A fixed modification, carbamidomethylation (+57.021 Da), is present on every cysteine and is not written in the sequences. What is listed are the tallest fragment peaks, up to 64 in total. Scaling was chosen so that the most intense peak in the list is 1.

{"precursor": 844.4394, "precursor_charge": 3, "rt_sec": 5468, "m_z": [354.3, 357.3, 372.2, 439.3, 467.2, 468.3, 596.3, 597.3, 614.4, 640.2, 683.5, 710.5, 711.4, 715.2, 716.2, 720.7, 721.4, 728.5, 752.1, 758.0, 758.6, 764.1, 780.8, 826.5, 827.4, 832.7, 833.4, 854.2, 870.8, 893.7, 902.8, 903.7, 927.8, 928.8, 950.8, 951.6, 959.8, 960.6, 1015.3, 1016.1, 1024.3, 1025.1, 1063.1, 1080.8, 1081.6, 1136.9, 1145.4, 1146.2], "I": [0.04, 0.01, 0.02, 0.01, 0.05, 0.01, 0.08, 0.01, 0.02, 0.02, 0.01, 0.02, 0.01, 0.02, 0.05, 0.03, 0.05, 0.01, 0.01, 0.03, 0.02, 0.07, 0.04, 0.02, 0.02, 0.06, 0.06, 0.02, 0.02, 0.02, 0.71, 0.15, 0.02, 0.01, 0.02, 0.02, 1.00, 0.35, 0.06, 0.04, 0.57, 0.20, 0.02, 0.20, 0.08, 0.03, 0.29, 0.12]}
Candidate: EIELENPFENM(+15.99)GAQLLKEVAIK (strong, 90%)
Modifications: oxidation on M11; Chemical formula: C112H183N27O37S; Error: -1.0 ppm; Bond coverage: 7 of 21; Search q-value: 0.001; Source protein: Chaperonin GroEL (groEL, P0C923); Position in protein: 58-79; Species: Borreliella burgdorferi; Measured neutral mass: 2530.296 Da; Order not fixed by the main ion series: E1-I2, P7-F8, N10-K22
Fragment annotation: b3-H2O 354.3, b4-H2O 467.2, b4-H2O iso1 468.3, y13^2 716.2, y19^3 720.7, y14^2 780.8, y16^2 902.8, y17^2 959.8, y18^2 1024.3, y19^2 1080.8, y20^2 1145.4

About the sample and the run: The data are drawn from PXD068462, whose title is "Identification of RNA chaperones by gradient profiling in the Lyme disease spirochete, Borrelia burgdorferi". The biological material was derived from Borreliella burgdorferi. Experimental condition: run type: fraction series; strain: B31-5A4; material: cell lysate; medium: BSK-II medium; extract: glycerol gradient 10-40% fraction; fraction: fraction 7. Protease: trypsin. Measured on LTQ Orbitrap Velos (CID). MS2 resolution: low (0.5 m/z tolerance).